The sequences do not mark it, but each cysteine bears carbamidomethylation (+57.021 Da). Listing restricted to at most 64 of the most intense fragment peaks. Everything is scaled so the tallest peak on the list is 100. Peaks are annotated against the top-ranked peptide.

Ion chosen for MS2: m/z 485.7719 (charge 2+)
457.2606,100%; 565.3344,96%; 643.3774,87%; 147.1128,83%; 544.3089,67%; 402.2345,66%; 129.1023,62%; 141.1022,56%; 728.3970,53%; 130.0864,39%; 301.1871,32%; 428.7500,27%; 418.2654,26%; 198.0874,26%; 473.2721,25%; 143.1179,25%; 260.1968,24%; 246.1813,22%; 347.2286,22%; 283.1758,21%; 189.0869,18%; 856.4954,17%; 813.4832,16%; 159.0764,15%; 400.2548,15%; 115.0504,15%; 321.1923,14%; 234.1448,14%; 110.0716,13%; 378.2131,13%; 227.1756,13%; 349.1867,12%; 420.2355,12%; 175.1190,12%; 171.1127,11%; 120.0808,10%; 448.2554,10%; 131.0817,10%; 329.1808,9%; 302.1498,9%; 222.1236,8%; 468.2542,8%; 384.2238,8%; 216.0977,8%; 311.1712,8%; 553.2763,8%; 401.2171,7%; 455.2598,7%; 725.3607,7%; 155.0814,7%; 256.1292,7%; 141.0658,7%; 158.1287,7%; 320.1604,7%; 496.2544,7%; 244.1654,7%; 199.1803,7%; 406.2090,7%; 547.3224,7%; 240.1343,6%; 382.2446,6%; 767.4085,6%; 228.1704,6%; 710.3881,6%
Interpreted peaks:
* 120.0808 = immonium F
* 129.1023 = y1-18
* 130.0864 = y1-17
* 147.1128 = y1
* 228.1704 = y2-18
* 246.1813 = y2
* 302.1498 = internal FAT-18
* 320.1604 = internal FAT
* 347.2286 = y3
* 378.2131 = a2
* 400.2548 = y4-18
* 406.2090 = b2
* 418.2654 = y4
* 547.3224 = y5-18
* 553.2763 = b3
* 565.3344 = y5
* 710.3881 = y6-18
* 725.3607 = b5
* 728.3970 = y6
Proposed sequence: K(gg)YFATVK, secure
Modifications: a diglycine remnant of ubiquitin on K1
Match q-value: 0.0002
Organism: Phaffia rhodozyma
Neutral mass: 969.529 Da
Order taken from the database: none
Further peaks fit a co-eluting peptide: GTGIVAAPASK/2 at m/z 486.28, with b2 159.0764, b3 216.0977, y2 234.1448, b4 329.1808, y4 402.2345, y5 473.2721, y6 544.3089, y7 643.3774, y9 813.4832

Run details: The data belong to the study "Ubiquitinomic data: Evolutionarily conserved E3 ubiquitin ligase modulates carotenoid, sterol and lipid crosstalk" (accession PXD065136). The biological material was derived from Phaffia rhodozyma. The sample: strain: CBS 6938; genotype: wild type; material: cells; time: 12 h culture; extract: K-ε-GG ubiquitin remnant peptide enrichment. The proteins had been digested by trypsin. Precursors were fragmented using HCD; instrument: Q Exactive HF-X.